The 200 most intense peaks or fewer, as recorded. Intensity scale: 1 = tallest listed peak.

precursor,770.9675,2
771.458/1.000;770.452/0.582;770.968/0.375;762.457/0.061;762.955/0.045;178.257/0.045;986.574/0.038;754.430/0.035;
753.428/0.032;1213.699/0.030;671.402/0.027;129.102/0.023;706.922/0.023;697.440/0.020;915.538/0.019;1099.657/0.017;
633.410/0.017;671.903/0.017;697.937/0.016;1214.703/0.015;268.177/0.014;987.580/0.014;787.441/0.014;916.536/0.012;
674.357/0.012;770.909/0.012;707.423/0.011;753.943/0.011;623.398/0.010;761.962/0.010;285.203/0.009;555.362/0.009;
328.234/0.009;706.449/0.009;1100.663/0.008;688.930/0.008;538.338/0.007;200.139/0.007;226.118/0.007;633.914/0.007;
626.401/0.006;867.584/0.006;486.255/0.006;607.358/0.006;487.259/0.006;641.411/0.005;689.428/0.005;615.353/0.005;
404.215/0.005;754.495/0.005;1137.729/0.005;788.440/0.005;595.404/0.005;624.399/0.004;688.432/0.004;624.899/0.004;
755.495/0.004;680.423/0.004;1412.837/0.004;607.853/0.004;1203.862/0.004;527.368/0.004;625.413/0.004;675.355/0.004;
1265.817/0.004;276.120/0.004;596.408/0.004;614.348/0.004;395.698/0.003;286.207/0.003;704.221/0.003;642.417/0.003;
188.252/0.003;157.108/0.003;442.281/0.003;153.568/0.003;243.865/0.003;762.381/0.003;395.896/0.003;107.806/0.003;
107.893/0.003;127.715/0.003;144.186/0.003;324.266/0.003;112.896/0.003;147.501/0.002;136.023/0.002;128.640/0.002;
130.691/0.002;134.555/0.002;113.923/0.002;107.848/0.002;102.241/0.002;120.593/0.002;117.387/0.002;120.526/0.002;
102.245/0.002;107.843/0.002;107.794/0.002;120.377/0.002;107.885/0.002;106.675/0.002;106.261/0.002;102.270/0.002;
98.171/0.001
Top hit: KAKNLAKIRNKQE
Reliability: secure
Other candidates: n/a
Mods: none
Elemental formula: C66H121N23O19
Theoretical neutral mass: 1539.9209 Da
Matched intensity: 32%
Bonds covered: 11 of 12
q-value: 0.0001
Source protein: Myosin-10 (MYH10, P35580)
Location: 1021-1033
Taxon: Homo sapiens
Neutral mass: 1539.920 Da
Order not fixed by the main ion series: R9-N10
Ions assigned: 200.139 (b(2)); 276.120 (y(2)); 328.234 (b(3)); 404.215 (y(3)); 442.281 (b(4)); 527.368 (a(5)); 538.338 (b(5)-NH3); 555.362 (b(5)); 607.358 (y(10)^2); 626.401 (b(6)); 633.410 (b(11)^2); 633.914 (b(11)^2 isotope); 671.402 (y(11)^2); 671.903 (y(11)^2 isotope); 674.357 (y(5)); 675.355 (y(5) isotope); 688.432 (b(12)-H2O^2); 688.930 (b(12)-NH3^2); 689.428 (b(12)-NH3^2 isotope); 697.440 (b(12)^2); 697.937 (b(12)^2 isotope); 706.922 (y(12)^2); 707.423 (y(12)^2 isotope); 754.495 (b(7)); 755.495 (b(7) isotope); 761.962 (precursor-H2O^2); 762.457 (precursor-NH3^2); 762.955 (precursor-NH3^2 isotope); 770.968 (precursor^2); 787.441 (y(6)); 788.440 (y(6) isotope); 867.584 (b(8)); 915.538 (y(7)); 916.536 (y(7) isotope); 986.574 (y(8)); 987.580 (y(8) isotope); 1099.657 (y(9)); 1100.663 (y(9) isotope); 1137.729 (b(10)); 1213.699 (y(10)); 1214.703 (y(10) isotope); 1265.817 (b(11)); 1412.837 (y(12))

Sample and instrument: The sample was taken from Homo sapiens. Conditions of this sample: material: cell lysate affinity pull-down; extract: anti-HA pull-down. Protein digestion was performed with Glu-C. Instrument: Orbitrap Fusion Lumos (fragmentation by HCD).